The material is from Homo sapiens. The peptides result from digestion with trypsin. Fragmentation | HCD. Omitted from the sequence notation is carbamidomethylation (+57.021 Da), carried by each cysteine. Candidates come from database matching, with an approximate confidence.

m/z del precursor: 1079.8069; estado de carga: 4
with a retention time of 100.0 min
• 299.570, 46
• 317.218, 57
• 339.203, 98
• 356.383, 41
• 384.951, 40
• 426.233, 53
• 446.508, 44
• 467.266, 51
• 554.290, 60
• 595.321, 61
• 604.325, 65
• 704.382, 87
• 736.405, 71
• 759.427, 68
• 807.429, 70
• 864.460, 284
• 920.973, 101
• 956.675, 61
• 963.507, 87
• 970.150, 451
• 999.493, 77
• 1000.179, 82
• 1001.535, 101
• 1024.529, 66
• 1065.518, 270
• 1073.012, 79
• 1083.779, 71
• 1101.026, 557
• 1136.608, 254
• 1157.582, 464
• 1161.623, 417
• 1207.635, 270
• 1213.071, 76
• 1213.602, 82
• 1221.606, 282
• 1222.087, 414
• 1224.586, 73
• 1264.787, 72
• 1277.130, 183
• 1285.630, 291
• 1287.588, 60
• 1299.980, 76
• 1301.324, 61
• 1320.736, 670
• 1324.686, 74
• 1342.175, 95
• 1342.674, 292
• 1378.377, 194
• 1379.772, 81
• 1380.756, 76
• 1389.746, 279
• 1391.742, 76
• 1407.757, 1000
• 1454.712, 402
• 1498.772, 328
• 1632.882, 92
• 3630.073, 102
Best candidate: LASFFLSRVDALSPQLQQLACECYSRLPSLGAGFSQGLK as its M+1 isotope (confidence 90%)
Molecular formula: C192H304N52O57S2; Calculated mass: 4314.1929 Da; Intensity explained: 75%; Cleavages seen: 17 of 38; Protein: Proline-, glutamic acid- and leucine-rich protein 1 (PELP1, Q8IZL8); Organism: Homo sapiens
Fragment ions: 317.218 is y3 | 736.405 is y7 | 807.429 is y8 | 864.460 is y9 | 1161.623 is y12 | 759.427 is y15^2 | 920.973 is y17^2 | 1065.518 is y19^2 | 1101.026 is y20^2 | 1157.582 is y21^2 | 1221.606 is y22^2 | 1285.630 is y23^2 | 1342.175 is y24^2 | 1454.712 is y26^2 | 970.150 is y26^3 | 1136.608 is b10 | 1207.635 is b11 | 604.325 is b11^2 | 1320.736 is b12 | 1407.757 is b13 | 704.382 is b13^2 | 1632.882 is b15 | 1001.535 is b18^2 | 1213.071 is y22-NH3^2 | 1277.130 is y23-NH3^2 | 595.321 is b11-H2O^2 | 1389.746 is b13-H2O | 1379.772 is a13 | 339.203 is internal-PQL | 426.233 is internal-LSPQ | 1342.674 is y24^2 isotope